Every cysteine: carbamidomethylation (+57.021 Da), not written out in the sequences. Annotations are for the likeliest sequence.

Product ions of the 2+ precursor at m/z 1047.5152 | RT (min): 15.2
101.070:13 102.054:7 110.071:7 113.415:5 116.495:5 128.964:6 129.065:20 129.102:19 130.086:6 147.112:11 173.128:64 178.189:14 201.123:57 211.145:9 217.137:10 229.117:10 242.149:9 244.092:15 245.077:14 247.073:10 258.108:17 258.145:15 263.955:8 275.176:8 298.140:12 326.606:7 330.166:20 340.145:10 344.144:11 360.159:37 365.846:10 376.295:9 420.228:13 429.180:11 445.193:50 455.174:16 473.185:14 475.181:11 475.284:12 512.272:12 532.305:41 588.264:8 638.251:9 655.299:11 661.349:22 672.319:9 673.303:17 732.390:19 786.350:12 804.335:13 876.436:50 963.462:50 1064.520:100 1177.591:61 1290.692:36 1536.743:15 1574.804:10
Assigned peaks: y1 +K = 147.112 | y2 +Q = 275.176 | y4 +SL = 475.284 | y5 +G = 532.305 | y6 +E = 661.349 | y7 +A = 732.390 | y9 +GS = 876.436 | y10 +S = 963.462 | y11 +T = 1064.520 | y12 +L = 1177.591 | y13 +L = 1290.692 | y15 +DM = 1536.743 | b2 +SL = 201.123 | b3 +E = 330.166 | b4 +D = 445.193 | b6 +ID = 673.303 | b7 +M = 804.335 | y1-H2O = 129.102 | y1-NH3 = 130.086 | y2-NH3 = 258.145 | b6-H2O = 655.299 | a2 = 173.128 | internal DI = 229.117 | internal LQ = 242.149 | internal ED = 245.077 | internal DM = 247.073 | internal AEG = 258.108 | internal DID = 344.144 | internal IDM = 360.159 | internal EDID = 473.185 | internal DIDM = 475.181 | immonium Q = 101.070 | immonium E = 102.054
Interpretation: SLEDIDMLLTSGSAEGSLQK (confidence 99%)
Mods: none
Monoisotopic mass: 2093.0198 Da
Precursor mass error: -1.9 ppm
Intensity explained: 78%
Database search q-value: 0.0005
Observed mass: 2093.016 Da
Residues whose order the peaks leave open: S1-L2, G12-S13, S17-L18

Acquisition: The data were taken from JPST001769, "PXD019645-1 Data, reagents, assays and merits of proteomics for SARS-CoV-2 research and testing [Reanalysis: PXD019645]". Proteins were digested with trypsin. Analysis was carried out on Orbitrap Fusion Lumos.